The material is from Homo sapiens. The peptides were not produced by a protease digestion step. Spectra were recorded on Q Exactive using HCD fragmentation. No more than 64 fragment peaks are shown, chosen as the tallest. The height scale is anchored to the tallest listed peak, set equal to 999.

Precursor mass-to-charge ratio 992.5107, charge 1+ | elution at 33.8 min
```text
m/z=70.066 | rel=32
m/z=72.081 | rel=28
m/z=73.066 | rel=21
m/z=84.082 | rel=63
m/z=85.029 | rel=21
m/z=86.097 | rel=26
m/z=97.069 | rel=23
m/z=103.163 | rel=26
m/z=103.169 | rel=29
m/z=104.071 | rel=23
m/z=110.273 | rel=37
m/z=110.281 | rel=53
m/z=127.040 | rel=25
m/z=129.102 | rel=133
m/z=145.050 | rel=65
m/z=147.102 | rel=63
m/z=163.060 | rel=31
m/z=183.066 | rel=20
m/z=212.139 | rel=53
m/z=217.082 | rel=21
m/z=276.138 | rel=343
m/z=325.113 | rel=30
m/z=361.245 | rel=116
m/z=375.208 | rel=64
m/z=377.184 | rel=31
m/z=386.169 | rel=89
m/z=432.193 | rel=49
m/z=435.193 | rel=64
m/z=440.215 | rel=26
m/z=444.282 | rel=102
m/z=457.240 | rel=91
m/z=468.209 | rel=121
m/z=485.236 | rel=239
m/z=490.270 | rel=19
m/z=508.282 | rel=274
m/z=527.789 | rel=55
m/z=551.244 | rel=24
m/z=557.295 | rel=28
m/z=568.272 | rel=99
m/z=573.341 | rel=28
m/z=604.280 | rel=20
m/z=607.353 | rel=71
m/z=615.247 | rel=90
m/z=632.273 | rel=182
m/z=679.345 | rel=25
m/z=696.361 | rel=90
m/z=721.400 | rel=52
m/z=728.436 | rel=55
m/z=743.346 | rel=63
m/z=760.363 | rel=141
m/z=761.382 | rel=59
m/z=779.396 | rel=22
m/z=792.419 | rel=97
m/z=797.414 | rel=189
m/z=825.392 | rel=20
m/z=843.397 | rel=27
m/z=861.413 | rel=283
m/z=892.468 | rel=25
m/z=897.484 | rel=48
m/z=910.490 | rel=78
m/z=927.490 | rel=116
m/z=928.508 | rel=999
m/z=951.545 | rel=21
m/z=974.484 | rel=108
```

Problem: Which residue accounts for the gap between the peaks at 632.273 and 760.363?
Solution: Delta = 128.090; match: lysine (K) (residue mass 128.095).

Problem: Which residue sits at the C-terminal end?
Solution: L/I = leucine or isoleucine.

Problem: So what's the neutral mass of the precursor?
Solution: From (m/z − 1.00728) × 1 we get 991.503 Da.

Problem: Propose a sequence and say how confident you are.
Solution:
1) AEANVM[Oxidation]KTL	99%

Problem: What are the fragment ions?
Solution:
361.245: y3
508.282: y4
607.353: y5
721.400: y6
386.169: b4
485.236: b5
632.273: b6
760.363: b7
861.413: b8
444.282: y4-CH4SO
490.270: y4-H2O
728.436: y7-CH4SO
468.209: b5-NH3
568.272: b6-CH4SO
615.247: b6-NH3
743.346: b7-NH3
797.414: b8-CH4SO
843.397: b8-H2O
457.240: a5
604.280: a6
928.508: parent-CH4SO
375.208: VM[Oxidation]K internal
377.184: M[Oxidation]KT internal
432.193: ANVM[Oxidation] internal
72.081: V immonium
84.082: K-NH3 immonium
86.097: L/I immonium

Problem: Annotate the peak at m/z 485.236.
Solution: The peak at m/z 485.236 is assigned to b5, which represents the first 5 residues (AEANV), charge 1+.

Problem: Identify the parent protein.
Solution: Tyrosine-protein kinase HCK (HCK, P08631), residues 304 to 312.

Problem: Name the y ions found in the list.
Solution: y3, y4, y5 and y6.